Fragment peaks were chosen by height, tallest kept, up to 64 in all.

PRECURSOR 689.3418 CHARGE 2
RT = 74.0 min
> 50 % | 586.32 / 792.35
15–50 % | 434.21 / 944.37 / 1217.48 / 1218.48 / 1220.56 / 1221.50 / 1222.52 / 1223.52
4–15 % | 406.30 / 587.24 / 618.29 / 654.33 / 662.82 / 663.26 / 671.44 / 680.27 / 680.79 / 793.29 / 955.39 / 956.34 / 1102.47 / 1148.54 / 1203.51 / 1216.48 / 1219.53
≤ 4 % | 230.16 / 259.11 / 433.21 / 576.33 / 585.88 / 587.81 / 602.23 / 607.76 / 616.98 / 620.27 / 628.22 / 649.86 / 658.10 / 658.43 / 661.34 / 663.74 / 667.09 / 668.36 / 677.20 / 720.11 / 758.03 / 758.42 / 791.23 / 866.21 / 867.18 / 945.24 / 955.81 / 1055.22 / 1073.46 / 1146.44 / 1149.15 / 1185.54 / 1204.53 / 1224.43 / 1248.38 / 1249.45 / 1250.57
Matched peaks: y4 at 586.32; y6 at 758.42; y7 at 944.37; b1 at 434.21; b2 at 620.27; b3 at 677.20; b4 at 792.35; b5 at 955.39; b6 at 1102.47; b7 at 1203.51; y2-NH3 at 259.11; b2-H2O at 602.23; b7-H2O at 1185.54; precursor-H2O++ at 680.27; y4 isotope at 587.24; b4 isotope at 793.29; y7 isotope at 945.24; b7 isotope at 1204.53
ID: [TMTpro]-EWGDYFTR [high]
Calculated monoisotopic mass: 1376.6686 Da
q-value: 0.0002
Measured neutral mass: 1376.669 Da
Residues the ladder does not order: none

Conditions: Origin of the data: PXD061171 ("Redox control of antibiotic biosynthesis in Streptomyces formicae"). The sample derives from Streptomyces formicae. Conditions of this sample: material: whole-cell biomass; medium: SFM agar; time: 5 days growth. The digesting enzyme was trypsin. Mass spectrometer: Orbitrap Eclipse. Fragmentation method: CID. Low-resolution MS/MS; allow 0.5 m/z on fragment masses.